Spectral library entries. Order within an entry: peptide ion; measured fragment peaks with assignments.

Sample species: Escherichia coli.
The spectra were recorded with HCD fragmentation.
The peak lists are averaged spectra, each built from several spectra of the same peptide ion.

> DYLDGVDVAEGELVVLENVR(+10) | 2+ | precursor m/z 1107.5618
    90.095 <18.9>
    101.071 <20.3>
    102.055 <11.9> imm(E)
    110.071 <13.0>
    120.081 <40.6>
    129.102 <37.0> int. GV-CO
    136.075 <69.0> imm(Y)
    137.116 <17.9>
    141.102 <8.6>
    143.117 <9.6> int. VA-CO
    157.097 <11.2> int. GV
    159.091 <23.2>
    169.097 <12.7>
    169.133 <17.2>
    171.112 <11.3> int. VA
    173.128 <18.2>
    175.118 <9.2>
    183.112 <13.5>
    183.149 <17.3>
    185.127 <47.5> y_1
    185.164 <10.2>
    187.107 <18.9>
    187.144 <20.0>
    197.128 <23.4>
    201.087 <12.0> int. AE
    201.123 <23.5> int. LD-CO
    211.143 <17.5>
    215.138 <17.7>
    216.097 <9.4> int. EN-CO
    226.118 <12.8>
    227.102 <8.9>
    228.133 <13.4>
    229.118 <20.2> int. LD
    233.128 <18.1>
    242.149 <10.1>
    244.092 <13.3> int. EN
    244.128 <9.8>
    244.165 <8.9>
    249.159 <13.1>
    251.102 <100.0> a_2
    258.108 <9.2> int. AEG
    261.123 <14.8>
    279.097 <54.2> b_2
    284.195 <10.4> y_2
    305.148 <19.6>
    312.154 <10.5>
    326.170 <8.9>
    333.143 <19.4>
    339.202 <12.4>
    343.160 <12.8> int. ENV
    392.180 <14.4> b_3
    398.237 <30.2> y_3
    527.281 <20.4> y_4
    564.229 <9.5> b_5
    609.296 <14.9>
    640.363 <37.9> y_5
    739.432 <37.3> y_6
    838.501 <19.5> y_7
    951.585 <21.3> y_8
    1137.648 <41.6> y_10
    1266.690 <23.7> y_11
    1337.727 <42.1> y_12
    1436.796 <11.9> y_13
    1551.822 <19.5> y_14
How sure: 99%

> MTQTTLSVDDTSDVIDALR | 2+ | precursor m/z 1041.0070
    120.081 <6.9>
    129.102 <8.5>
    136.076 <9.3>
    147.113 <4.9>
    160.079 <5.4>
    171.114 <4.4>
    175.119 <28.1> y_1
    185.092 <10.0>
    195.077 <4.2>
    197.128 <4.5> int. TL-H2O
    212.103 <17.4>
    213.087 <7.6>
    215.085 <11.7> b_2-H2O
    215.139 <5.3> int. TL
    233.096 <9.3> b_2
    270.182 <8.8>
    278.113 <6.7>
    288.203 <9.0> y_2
    295.140 <8.8>
    298.177 <10.8>
    313.151 <23.1>
    343.144 <20.3> b_3-H2O
    359.240 <54.1> y_3
    361.153 <13.4> b_3
    396.188 <7.8>
    412.293 <6.5>
    414.197 <7.8>
    417.180 <4.9>
    429.220 <4.2>
    440.288 <4.9>
    444.191 <9.5> b_4-H2O
    444.283 <7.0>
    462.202 <11.4> b_4
    474.268 <22.6> y_4
    527.222 <18.2>
    545.235 <22.0> b_5-H2O
    563.250 <4.8> b_5
    587.354 <14.1> y_5
    640.312 <12.3>
    641.308 <6.7>
    658.325 <12.9> b_6-H2O
    659.316 <6.1> b_6-H2O isotope
    678.318 <4.3>
    686.420 <30.7> y_6
    695.320 <5.4>
    728.333 <4.1>
    792.371 <6.8>
    801.447 <6.6> y_7
    888.480 <14.1> y_8
    989.528 <37.0> y_9
    1104.553 <30.8> y_10
    1201.579 <4.6> y_11-H2O
    1202.574 <5.6> y_11-H2O isotope
    1219.579 <80.3> y_11
    1318.651 <42.8> y_12
    1367.630 <7.4>
    1387.688 <9.1>
    1405.681 <100.0> y_13
    1500.757 <4.4> y_14-H2O
    1518.771 <35.8> y_14
    1527.671 <8.3>
    1528.672 <12.1>
    1619.812 <16.3> y_15
    1720.857 <12.3> y_16
How sure: 99%

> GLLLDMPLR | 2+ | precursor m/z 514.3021
    120.081 <47.6>
    120.091 <2.5>
    129.067 <2.3>
    129.103 <4.4>
    136.076 <9.4>
    141.102 <3.4>
    143.118 <53.7> a_2
    147.102 <4.0>
    147.113 <3.9>
    157.134 <6.8>
    158.093 <4.2> y_1-NH3
    159.092 <3.7>
    169.097 <7.3>
    169.133 <3.6>
    171.076 <3.2>
    171.113 <35.2> b_2
    173.129 <6.8>
    175.119 <27.7> y_1
    177.102 <5.1>
    183.149 <13.4> int. PL-CO
    185.129 <4.6>
    188.071 <4.4>
    199.181 <19.6> int. LL-CO
    201.124 <5.8> int. LD-CO
    202.062 <2.3>
    205.098 <9.3>
    211.144 <6.2> int. PL
    217.135 <2.5>
    219.080 <3.5>
    227.175 <5.1> int. LL
    228.170 <3.2>
    229.120 <2.5> int. LD
    233.128 <3.5>
    239.175 <10.9>
    242.150 <2.8>
    271.175 <3.2> y_2-NH3
    282.183 <2.4>
    283.145 <4.8>
    284.196 <22.3> b_3
    287.139 <4.2>
    288.119 <2.7>
    299.172 <2.5>
    302.497 <2.4>
    302.531 <2.9>
    314.154 <3.1>
    318.182 <5.4>
    325.224 <3.1>
    326.169 <2.3>
    368.229 <20.5> y_3-NH3
    385.256 <21.3> y_3
    400.228 <3.5>
    499.272 <3.0> y_4-NH3
    516.297 <100.0> y_4
    554.228 <5.2>
    557.378 <11.3>
    576.263 <4.7>
    614.300 <2.7> y_5-NH3
    631.324 <73.5> y_5
    727.383 <2.6> y_6-NH3
    744.407 <52.0> y_6
    784.356 <4.4>
    857.489 <28.7> y_7
    941.373 <10.3>
    1054.471 <5.1>
How sure: 99%